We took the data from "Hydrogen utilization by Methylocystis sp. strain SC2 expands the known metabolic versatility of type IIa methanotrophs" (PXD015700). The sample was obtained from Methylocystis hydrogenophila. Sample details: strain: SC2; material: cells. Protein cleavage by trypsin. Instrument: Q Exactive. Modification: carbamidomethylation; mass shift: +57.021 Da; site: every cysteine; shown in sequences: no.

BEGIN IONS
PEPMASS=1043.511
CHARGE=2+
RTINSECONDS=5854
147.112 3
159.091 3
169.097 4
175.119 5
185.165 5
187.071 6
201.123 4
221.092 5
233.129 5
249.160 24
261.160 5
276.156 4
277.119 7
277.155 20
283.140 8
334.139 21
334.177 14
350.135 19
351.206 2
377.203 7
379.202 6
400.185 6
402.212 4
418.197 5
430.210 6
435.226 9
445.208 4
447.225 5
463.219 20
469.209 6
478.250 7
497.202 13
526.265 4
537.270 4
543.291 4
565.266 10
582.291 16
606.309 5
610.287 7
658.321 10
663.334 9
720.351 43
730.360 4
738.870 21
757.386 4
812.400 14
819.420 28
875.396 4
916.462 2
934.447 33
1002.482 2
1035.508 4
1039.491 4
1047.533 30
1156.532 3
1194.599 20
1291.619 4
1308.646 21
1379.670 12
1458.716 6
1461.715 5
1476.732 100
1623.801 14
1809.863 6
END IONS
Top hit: LYGEFPANFLDVGGGATTEK
Chance of being right: 99%
Modified residues: none
From protein: Succinate--CoA ligase [ADP-forming] subunit beta (sucC, A0ABX6EHY9)
Position in protein: 288-307
Neutral mass: 2085.007 Da
Residues whose order the peaks leave open: L1-Y2, G15-A16
Assignments:
1476.732 → y15
720.351 → y8
934.447 → y10
1047.533 → y11
819.420 → y9
249.160 → a2
1308.646 → y13
738.870 → y15(2+)
334.139 → int. GEF
1194.599 → y12
463.219 → b4
277.155 → b2
350.135 → int. YGE
582.291 → a5
334.177 → b3
1623.801 → y16
812.400 → y16(2+)
497.202 → int. YGEF
1379.670 → y14
658.321 → int. PANFLD
663.334 → y7
435.226 → a4
283.140 → int. PAN
478.250 → y4
277.119 → int. EF
610.287 → b5
377.203 → y3
430.210 → int. FPAN
1809.863 → y18
1458.716 → y15-H2O
187.071 → int. GE
221.092 → int. YG
606.309 → y6
261.160 → int. FL
1039.491 → b9
875.396 → b8-NH3
1291.619 → y13-NH3
276.156 → y2
730.360 → y15-NH3(2+)
445.208 → b4-H2O
543.291 → int. PANFL
169.097 → int. PA
147.112 → y1